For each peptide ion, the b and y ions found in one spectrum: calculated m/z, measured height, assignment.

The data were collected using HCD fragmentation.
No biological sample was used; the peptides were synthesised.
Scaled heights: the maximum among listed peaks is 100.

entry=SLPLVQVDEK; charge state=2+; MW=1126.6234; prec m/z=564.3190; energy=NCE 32
147.113 Th, 4 y1; 201.123 Th, 10 b2; 276.155 Th, 17 y2; 298.176 Th, 2 b3; 359.193 Th, 1 y6²⁺; 391.182 Th, 4 y3; 411.260 Th, 1 b4; 415.735 Th, 1 y7²⁺; 464.261 Th, 100 y8²⁺; 490.251 Th, 7 y4;
510.329 Th, 1 b5; 520.803 Th, 1 y9²⁺; 618.309 Th, 13 y5; 717.378 Th, 43 y6; 830.462 Th, 19 y7; 927.515 Th, 43 y8

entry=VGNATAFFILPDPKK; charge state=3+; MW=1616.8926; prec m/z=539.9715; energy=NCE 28
147.113 Th, 23 y1; 157.097 Th, 14 b2; 271.140 Th, 8 b3; 292.674 Th, 13 y5²⁺; 349.216 Th, 9 y6²⁺; 372.261 Th, 41 y3; 514.262 Th, 5 b6; 584.340 Th, 100 y5; 638.869 Th, 9 y11²⁺; 661.330 Th, 10 b7;
674.387 Th, 8 y12²⁺; 697.424 Th, 38 y6; 731.409 Th, 9 y13²⁺; 759.919 Th, 43 y14²⁺; 808.399 Th, 16 b8; 810.508 Th, 18 y7; 921.483 Th, 9 b9; 957.577 Th, 15 y8; 1104.645 Th, 12 y9

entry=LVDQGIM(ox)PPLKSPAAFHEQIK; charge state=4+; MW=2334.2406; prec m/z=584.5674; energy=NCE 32
147.113 Th, 17 y1; 213.160 Th, 32 b2; 260.197 Th, 8 y2; 327.682 Th, 11 y5²⁺; 328.187 Th, 10 b3; 388.255 Th, 4 y3; 401.216 Th, 5 y6²⁺; 436.735 Th, 6 y7²⁺; 472.253 Th, 5 y8²⁺; 513.267 Th, 4 b5;
517.298 Th, 8 y4; 520.780 Th, 13 y9²⁺; 521.628 Th, 12 y14³⁺; 564.296 Th, 10 y10²⁺; 570.640 Th, 14 y15³⁺; 627.341 Th, 16 y17³⁺; 654.357 Th, 14 y5; 670.028 Th, 4 y18³⁺; 684.885 Th, 4 y12²⁺; 708.370 Th, 5 y19³⁺;
733.412 Th, 11 y13²⁺; 781.938 Th, 100 y14²⁺; 801.425 Th, 8 y6; 855.456 Th, 32 y15²⁺; 872.462 Th, 5 y7; 911.998 Th, 4 y16²⁺; 940.509 Th, 38 y17²⁺; 943.500 Th, 7 y8; 1040.552 Th, 15 y9; 1127.584 Th, 10 y10;
1562.869 Th, 4 y14

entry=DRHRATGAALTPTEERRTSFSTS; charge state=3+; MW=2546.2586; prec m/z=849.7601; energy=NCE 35
106.050 Th, 6 y1; 272.135 Th, 16 b2; 468.742 Th, 12 b9²⁺; 471.244 Th, 62 y8²⁺; 535.765 Th, 38 y9²⁺; 575.807 Th, 21 b11²⁺; 699.336 Th, 26 y12²⁺; 785.379 Th, 19 y7; 794.402 Th, 16 b7; 806.402 Th, 100 y14²⁺;
841.921 Th, 29 y15²⁺; 941.480 Th, 14 y8; 956.474 Th, 19 y18²⁺; 991.993 Th, 39 y19²⁺

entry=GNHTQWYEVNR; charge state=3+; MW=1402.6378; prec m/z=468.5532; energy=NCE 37
175.119 Th, 43 y1; 289.162 Th, 18 y2; 309.131 Th, 15 b3; 388.230 Th, 56 y3; 410.178 Th, 16 b4; 517.273 Th, 100 y4; 538.237 Th, 15 b5; 680.336 Th, 47 y5; 724.316 Th, 7 b6; 866.416 Th, 8 y6

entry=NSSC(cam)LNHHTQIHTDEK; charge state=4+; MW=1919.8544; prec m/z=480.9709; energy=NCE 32
147.113 Th, 43 y1; 202.082 Th, 32 b2; 276.155 Th, 100 y2; 315.148 Th, 10 y5²⁺; 370.184 Th, 6 y9³⁺; 391.182 Th, 7 y3; 415.871 Th, 6 y10³⁺; 453.885 Th, 21 y11³⁺; 486.243 Th, 19 y8²⁺; 491.580 Th, 21 y12³⁺;
492.230 Th, 37 y4; 544.923 Th, 38 y13³⁺; 554.773 Th, 19 y9²⁺; 573.934 Th, 38 y14³⁺; 602.944 Th, 12 y15³⁺; 623.302 Th, 25 y10²⁺; 629.289 Th, 25 y5; 680.324 Th, 17 y11²⁺; 736.866 Th, 31 y12²⁺; 742.373 Th, 28 y6;
816.881 Th, 13 y13²⁺; 971.479 Th, 11 y8; 1108.538 Th, 12 y9

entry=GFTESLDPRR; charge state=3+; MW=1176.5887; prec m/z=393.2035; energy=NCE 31
166.114 Th, 1 y2²⁺; 175.119 Th, 15 y1; 205.097 Th, 4 b2; 214.640 Th, 100 y3²⁺; 306.145 Th, 1 b3; 328.696 Th, 1 y5²⁺; 331.220 Th, 1 y2; 372.212 Th, 7 y6²⁺; 428.273 Th, 12 y3; 436.733 Th, 6 y7²⁺;
487.257 Th, 19 y8²⁺; 543.300 Th, 1 y4; 560.791 Th, 1 y9²⁺; 656.384 Th, 1 y5; 743.416 Th, 2 y6

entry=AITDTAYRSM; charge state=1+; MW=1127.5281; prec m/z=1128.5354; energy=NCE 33
185.128 Th, 7 b2; 237.090 Th, 4 y2; 286.176 Th, 4 b3; 393.191 Th, 7 y3; 401.203 Th, 5 b4; 502.251 Th, 7 b5; 556.255 Th, 4 y4; 573.288 Th, 10 b6; 627.292 Th, 7 y5; 728.340 Th, 100 y6;
736.351 Th, 4 b7; 843.367 Th, 6 y7; 892.452 Th, 13 b8; 979.484 Th, 5 b9